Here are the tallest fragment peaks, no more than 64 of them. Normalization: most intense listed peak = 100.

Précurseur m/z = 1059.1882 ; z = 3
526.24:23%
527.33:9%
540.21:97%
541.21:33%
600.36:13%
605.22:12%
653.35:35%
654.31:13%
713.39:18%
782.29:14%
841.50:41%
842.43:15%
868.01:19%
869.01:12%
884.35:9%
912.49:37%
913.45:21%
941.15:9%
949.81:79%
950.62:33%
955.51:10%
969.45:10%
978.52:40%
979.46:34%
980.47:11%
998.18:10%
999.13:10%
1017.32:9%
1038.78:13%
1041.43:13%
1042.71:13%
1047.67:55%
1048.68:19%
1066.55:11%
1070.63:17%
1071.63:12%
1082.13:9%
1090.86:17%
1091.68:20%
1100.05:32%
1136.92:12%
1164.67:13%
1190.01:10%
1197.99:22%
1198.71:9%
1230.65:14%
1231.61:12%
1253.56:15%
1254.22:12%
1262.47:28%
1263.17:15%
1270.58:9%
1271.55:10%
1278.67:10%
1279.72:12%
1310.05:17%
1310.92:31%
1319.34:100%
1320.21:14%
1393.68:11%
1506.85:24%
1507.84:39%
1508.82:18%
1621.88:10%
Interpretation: [TMT6plex]-VAAELQAGTC[Carbamidomethyl]YINNYNVSPVELPFGGY (0.99)
Modified residues: a TMT 6/10/11-plex tag on the N-terminus and carbamidomethylation on C10; Chemical formula: C141[13C]4H216N33[15N]O44S; Calculated monoisotopic mass: 3174.5535 Da; Mass error: -3.4 ppm; Bonds covered: 16 of 26; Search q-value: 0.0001; Organism: Rattus norvegicus; Specificity: one end was not made by the enzyme
Fragment annotation: 540.21 (y5) | 541.21 (y5 M+1) | 600.36 (b4) | 653.35 (y6) | 654.31 (y6 M+1) | 713.39 (b5) | 782.29 (y7) | 841.50 (b6) | 842.43 (b6 M+1) | 868.01 (b14++) | 912.49 (b7) | 913.45 (b7 M+1) | 949.81 (b15++) | 969.45 (b8) | 978.52 (y9) | 1070.63 (b9) | 1071.63 (b9 M+1) | 1164.67 (y11) | 1230.65 (b10) | 1231.61 (b10 M+1) | 1262.47 (b21++) | 1278.67 (y12) | 1393.68 (b11) | 1506.85 (b12)

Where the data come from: Sample origin: Rattus norvegicus. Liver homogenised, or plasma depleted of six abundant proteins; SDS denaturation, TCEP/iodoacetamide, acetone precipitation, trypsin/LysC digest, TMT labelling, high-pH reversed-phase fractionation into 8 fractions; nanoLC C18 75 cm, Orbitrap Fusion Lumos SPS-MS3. Recorded for this sample: strain: Han Wistar (RjHan:WI); time: 12 weeks on diet; diet: CDAA and CSAA animals mixed in one TMT plex. Digestion enzyme: trypsin. Measured on Orbitrap Fusion Lumos (CID). Expect fragment mass errors of up to 0.5 m/z.